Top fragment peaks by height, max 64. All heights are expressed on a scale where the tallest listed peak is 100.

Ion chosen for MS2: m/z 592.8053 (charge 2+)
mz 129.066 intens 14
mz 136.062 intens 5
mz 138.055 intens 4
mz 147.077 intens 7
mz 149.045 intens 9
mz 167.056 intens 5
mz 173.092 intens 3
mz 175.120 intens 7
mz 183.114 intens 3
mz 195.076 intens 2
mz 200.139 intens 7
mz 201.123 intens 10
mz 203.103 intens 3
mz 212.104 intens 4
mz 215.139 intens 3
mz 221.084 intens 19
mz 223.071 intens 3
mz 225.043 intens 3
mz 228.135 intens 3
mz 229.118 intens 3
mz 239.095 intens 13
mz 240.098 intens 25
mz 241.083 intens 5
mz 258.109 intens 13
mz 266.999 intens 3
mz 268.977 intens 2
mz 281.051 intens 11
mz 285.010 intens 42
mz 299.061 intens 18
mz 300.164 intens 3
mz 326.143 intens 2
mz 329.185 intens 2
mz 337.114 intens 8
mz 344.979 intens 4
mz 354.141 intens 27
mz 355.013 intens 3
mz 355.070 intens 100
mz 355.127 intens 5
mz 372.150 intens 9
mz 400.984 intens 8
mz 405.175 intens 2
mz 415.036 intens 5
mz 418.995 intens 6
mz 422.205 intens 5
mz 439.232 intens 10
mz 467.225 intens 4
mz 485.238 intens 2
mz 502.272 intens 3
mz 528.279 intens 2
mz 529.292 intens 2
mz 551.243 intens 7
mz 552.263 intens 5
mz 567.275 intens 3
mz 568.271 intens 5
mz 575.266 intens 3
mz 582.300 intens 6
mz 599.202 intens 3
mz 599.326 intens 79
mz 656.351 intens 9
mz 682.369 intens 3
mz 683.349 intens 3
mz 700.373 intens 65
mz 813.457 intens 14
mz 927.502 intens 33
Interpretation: EQNITPAQQR (prob. 0.99)
PTMs: none | Elemental formula: C48H81N17O18 | Monoisotopic mass: 1183.5945 Da | Share of listed intensity explained: 47% | Backbone bonds with an ion: 7 of 9 | Neutral mass: 1183.596 Da
Explained peaks: y1 at 175.120 | y4 at 502.272 | y5 at 599.326 | y5++ at 300.164 | y6 at 700.373 | y7 at 813.457 | y8 at 927.502 | y9++ at 528.279 | b2 at 258.109 | b3 at 372.150 | b4 at 485.238 | b6 at 683.349 | y5-NH3 at 582.300 | y6-H2O at 682.369 | b2-H2O at 240.098 | b2-NH3 at 241.083 | b3-H2O at 354.141 | b3-NH3 at 355.127 | b4-H2O at 467.225 | b5-H2O at 568.271 | int(NI-CO) at 200.139 | int(IT) at 215.139 | int(NI) at 228.135 | int(NIT) at 329.185

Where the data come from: The protein sample was treated with trypsin for digestion. The fragmentation method was HCD, and the measurements were made on Orbitrap Exploris 240.